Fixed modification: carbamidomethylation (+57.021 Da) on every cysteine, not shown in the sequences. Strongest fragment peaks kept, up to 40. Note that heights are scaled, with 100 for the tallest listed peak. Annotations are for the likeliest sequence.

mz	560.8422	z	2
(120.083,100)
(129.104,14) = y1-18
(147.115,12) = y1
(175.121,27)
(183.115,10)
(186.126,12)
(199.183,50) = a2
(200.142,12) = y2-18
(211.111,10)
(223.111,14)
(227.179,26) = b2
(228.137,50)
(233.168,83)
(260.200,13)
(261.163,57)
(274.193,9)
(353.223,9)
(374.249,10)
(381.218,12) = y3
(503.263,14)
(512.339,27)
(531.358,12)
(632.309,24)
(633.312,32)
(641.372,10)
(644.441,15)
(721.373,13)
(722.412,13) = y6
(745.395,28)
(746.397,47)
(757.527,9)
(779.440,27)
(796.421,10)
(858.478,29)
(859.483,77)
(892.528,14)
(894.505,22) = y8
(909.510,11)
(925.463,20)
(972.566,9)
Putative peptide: LLATLIDYAK (99%)
PTMs: none
Theoretical neutral mass: 1119.6540 Da
Error: +14.2 ppm
Precursor neutral mass: 1119.670 Da
Stretches of unproven order: A3-T4, L5-D7, Y8-A9
Probably mixed in: FLLLENVDR/2 at m/z 559.82, with 175.121 y1; 261.163 b2; 374.249 b3; 503.263 y4; 632.309 y5; 745.395 y6; 858.478 y7

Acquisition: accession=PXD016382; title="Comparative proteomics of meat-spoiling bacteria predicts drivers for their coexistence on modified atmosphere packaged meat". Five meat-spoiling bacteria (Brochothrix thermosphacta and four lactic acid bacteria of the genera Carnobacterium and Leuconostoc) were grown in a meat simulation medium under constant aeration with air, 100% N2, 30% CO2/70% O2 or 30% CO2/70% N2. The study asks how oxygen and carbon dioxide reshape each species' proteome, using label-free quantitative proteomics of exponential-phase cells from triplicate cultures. Digested with trypsin. The instrument in this experiment was Q Exactive HF-X; ions were fragmented by HCD.